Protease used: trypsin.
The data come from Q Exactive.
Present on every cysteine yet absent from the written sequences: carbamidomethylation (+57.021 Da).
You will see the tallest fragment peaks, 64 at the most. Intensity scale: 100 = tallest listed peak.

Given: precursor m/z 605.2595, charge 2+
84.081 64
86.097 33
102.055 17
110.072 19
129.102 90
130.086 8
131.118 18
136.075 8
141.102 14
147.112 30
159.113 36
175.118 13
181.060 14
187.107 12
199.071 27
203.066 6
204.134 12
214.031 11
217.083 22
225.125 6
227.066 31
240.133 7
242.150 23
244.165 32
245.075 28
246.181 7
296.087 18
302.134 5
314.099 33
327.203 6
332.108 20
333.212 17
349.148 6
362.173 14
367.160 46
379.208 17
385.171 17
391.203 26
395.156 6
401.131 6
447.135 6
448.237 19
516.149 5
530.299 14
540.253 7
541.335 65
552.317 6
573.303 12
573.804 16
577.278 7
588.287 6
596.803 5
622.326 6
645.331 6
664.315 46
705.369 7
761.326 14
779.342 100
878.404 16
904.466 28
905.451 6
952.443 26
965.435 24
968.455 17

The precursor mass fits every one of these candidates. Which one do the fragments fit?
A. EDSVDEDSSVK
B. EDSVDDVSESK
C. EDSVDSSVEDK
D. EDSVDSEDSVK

D, EDSVDSEDSVK.

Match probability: 99%
Peaks accounted for: imm K-NH3 = 84.081; a_1 = 102.055; y_1-H2O = 129.102; y_1-NH3 = 130.086; y_1 = 147.112; a_2 = 217.083; b_2-H2O = 227.066; b_2 = 245.075; y_2 = 246.181; internal DSV = 302.134; b_3-H2O = 314.099; b_3 = 332.108; y_3 = 333.212; internal DSED = 447.135; y_4 = 448.237; y_5 = 577.278; y_6 = 664.315; y_7-H2O = 761.326; y_7 = 779.342; y_8 = 878.404; y_9 = 965.435